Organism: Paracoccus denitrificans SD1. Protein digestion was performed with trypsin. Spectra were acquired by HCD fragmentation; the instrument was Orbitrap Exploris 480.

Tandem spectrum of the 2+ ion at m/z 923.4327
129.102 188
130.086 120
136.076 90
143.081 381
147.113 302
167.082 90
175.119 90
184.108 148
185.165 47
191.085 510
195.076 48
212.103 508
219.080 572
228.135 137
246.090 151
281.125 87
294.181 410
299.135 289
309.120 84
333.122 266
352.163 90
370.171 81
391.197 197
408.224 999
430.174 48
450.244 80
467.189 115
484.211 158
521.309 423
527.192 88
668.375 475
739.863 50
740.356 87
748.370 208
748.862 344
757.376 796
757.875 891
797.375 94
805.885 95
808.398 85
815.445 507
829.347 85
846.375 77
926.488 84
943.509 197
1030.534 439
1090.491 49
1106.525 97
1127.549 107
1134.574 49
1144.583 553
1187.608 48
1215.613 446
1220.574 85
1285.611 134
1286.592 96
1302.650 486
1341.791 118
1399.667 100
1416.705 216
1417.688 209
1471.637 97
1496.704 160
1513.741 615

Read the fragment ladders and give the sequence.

The neutral mass is 1844.851 Da for the 2+ precursor at m/z 923.4327.

y series, read from the C-terminus, beginning at water plus a proton (19.018):
y1 147.113: +128.095 = K
y2 294.181: +147.068 = F
y3 408.224: +114.043 = N
y4 521.309: +113.085 = L/I
y5 668.375: +147.066 = F
y6 815.445: +147.070 = F
y7 943.509: +128.064 = Q
y8 1030.534: +87.025 = S
y9 1144.583: +114.049 = N
y10 1215.613: +71.030 = A
y11 1302.650: +87.037 = S
y13 1513.741: +211.091 = maybe N + P; order not shown
From the end of the y ladder to the whole peptide (MH+): 332.12 = a gap (residues unknown)

In the b series, reading runs from the N-terminus and begins at a proton (1.007):
b2 219.080: +218.073 = maybe A + M(+15.99), or M + S; order not shown
b3 333.122: +114.042 = N
b4 430.174: +97.052 = P

Joining the ladders at b 430.174 and y 1302.650: 114.04 = N

Sequence with mass gaps: {218.073}NPNSANSQFFLNFK. Any L could be I.

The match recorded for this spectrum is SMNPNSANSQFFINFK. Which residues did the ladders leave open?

SM weighs 218.073, for the gap of 218.073.
Total: 1844.852 Da calculated, 1844.851 Da from the precursor.

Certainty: 99%
Explained peaks: y1 = 147.113; y2 = 294.181; y3 = 408.224; y4 = 521.309; y5 = 668.375; y6 = 815.445; y7 = 943.509; y8 = 1030.534; y9 = 1144.583; y10 = 1215.613; y11 = 1302.650; y13 = 1513.741; y13++ = 757.376; b2 = 219.080; b3 = 333.122; b4 = 430.174; y1-H2O = 129.102; y1-NH3 = 130.086; y3-NH3 = 391.197; y9-NH3 = 1127.549; y11-NH3 = 1285.611; y12-NH3 = 1399.667; y13-NH3 = 1496.704; y13-H2O++ = 748.370; y13-NH3++ = 748.862; y14-NH3++ = 805.885; b5-NH3 = 527.192; a2 = 191.085; NP-CO internal = 184.108; NP internal = 212.103; IN internal = 228.135; MN internal = 246.090; PNS-H2O internal = 281.125; PNS internal = 299.135; PNSA internal = 370.171; PNSAN internal = 484.211; y13++ 13C = 757.875